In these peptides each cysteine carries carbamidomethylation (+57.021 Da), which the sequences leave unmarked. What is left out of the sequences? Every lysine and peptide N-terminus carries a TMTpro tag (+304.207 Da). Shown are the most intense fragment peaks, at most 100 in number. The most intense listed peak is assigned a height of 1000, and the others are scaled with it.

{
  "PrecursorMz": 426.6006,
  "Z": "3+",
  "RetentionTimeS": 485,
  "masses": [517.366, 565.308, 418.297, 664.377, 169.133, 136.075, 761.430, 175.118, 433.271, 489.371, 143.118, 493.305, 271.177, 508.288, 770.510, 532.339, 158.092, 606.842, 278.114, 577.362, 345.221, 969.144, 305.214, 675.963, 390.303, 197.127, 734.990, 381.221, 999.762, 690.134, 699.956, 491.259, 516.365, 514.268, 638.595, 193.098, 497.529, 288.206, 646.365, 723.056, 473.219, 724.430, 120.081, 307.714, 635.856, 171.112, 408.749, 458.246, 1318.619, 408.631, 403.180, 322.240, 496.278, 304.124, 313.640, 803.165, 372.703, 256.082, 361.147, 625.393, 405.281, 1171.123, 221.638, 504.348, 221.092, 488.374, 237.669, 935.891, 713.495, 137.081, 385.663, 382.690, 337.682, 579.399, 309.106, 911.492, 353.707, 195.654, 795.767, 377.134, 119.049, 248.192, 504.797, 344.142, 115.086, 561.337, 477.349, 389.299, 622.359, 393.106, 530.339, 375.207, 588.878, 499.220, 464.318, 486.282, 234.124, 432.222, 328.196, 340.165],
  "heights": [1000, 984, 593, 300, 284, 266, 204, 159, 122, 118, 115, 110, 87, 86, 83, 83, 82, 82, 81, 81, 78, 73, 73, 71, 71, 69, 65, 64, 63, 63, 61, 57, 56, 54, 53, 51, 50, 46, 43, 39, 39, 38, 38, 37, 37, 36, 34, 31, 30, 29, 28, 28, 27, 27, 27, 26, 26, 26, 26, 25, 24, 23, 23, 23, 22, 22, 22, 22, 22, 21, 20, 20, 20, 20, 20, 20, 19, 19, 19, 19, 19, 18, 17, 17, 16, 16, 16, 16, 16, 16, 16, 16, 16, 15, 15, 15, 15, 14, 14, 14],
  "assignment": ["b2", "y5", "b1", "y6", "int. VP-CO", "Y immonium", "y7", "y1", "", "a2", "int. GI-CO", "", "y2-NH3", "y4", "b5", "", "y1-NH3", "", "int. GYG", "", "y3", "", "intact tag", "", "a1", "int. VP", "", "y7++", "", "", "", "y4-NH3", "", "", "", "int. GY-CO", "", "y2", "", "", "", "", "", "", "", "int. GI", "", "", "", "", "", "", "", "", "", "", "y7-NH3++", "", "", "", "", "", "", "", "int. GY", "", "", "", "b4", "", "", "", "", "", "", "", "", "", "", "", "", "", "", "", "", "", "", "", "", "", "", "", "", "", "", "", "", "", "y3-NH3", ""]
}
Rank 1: LVPVGYGIR, probability 99%
Modifications: only the fixed ones
Intensity explained: 68%
Bonds covered: 8 of 8
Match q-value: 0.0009
Source protein: Elongation factor 1-delta (EEF1D, P29692)
Protein's organism: Homo sapiens
Observed mass: 1276.780 Da

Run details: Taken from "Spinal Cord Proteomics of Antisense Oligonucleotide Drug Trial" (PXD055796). Sampled organism(s): Homo sapiens. Sample conditions: run type: fraction series; material: spinal cord tissue; extract: high-pH reversed-phase peptide fraction; fraction: 25. The digest was prepared with trypsin. Instrument and fragmentation method: Orbitrap Astral, HCD.